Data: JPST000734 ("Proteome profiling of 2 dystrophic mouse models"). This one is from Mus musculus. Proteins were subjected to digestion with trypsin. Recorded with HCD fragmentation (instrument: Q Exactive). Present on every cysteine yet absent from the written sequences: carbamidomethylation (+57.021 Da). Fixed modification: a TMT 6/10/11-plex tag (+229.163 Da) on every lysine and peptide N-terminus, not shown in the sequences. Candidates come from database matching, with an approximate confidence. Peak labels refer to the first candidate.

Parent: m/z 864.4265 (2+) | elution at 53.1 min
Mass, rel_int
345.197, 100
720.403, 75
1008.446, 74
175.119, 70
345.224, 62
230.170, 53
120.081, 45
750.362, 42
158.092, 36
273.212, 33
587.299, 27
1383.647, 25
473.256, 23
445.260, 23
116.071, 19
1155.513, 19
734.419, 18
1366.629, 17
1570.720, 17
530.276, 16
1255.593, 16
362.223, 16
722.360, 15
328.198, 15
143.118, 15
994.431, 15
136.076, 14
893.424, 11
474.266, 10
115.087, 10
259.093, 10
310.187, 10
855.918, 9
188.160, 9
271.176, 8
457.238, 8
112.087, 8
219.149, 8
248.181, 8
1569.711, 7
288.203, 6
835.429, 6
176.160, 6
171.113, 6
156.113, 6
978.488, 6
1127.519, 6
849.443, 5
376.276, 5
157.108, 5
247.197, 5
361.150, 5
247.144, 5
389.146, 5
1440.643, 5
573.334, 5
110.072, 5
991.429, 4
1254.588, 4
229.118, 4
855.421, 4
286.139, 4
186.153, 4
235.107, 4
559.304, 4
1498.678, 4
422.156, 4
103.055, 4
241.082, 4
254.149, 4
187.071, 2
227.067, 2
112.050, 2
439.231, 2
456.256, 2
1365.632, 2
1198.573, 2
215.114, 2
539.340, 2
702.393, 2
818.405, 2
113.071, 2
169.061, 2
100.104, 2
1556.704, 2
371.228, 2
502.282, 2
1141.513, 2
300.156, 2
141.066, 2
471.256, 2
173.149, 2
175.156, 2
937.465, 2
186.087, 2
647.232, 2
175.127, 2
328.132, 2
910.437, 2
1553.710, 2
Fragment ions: 175.119 y1, 288.203 y2, 345.224 y3, 474.266 y4, 573.334 y5, 720.403 y6, 835.429 y7, 978.488 y8, 1198.573 y10, 1255.593 y11, 345.197 b1, 473.256 b2, 530.276 b3, 587.299 b4, 750.362 b5, 893.424 b6, 1008.446 b7, 1155.513 b8, 1254.588 b9, 1440.643 b11, 157.108 y1-H2O, 158.092 y1-NH3, 271.176 y2-NH3, 328.198 y3-NH3, 456.256 y4-H2O, 457.238 y4-NH3, 702.393 y6-H2O, 818.405 y7-NH3, 1366.629 y12-NH3, 445.260 a2, 502.282 a3, 559.304 a4, 1127.519 a8, 855.421 precursor-H2O 2+, 855.918 precursor-NH3 2+, 143.118 int GL-CO, 169.061 int EG-H2O, 171.113 int GL, 186.087 int QG, 187.071 int EG, 219.149 int FV-CO, 229.118 int VE, 241.082 int E[Methyl]D-H2O, 247.144 int FV, 259.093 int E[Methyl]D, 286.139 int VEG, 300.156 int EGL, 422.156 int YE[Methyl]D, 112.087 immonium R-NH3, 120.081 immonium F, 136.076 immonium Y, 230.170 tag ion
Possible identities:
1. DQGGYE[Methyl]DFVEGLR (90%)
PTMs: methylation on E6; Chemical formula: C73[13C]4H115N18[15N]O26; Calculated mass: 1726.8365 Da; Source protein: Myosin light chain 1/3, skeletal muscle isoform (Myl1, P05977); Organism: Mus musculus; Neutral mass: 1726.838 Da; Stretches of unproven order: none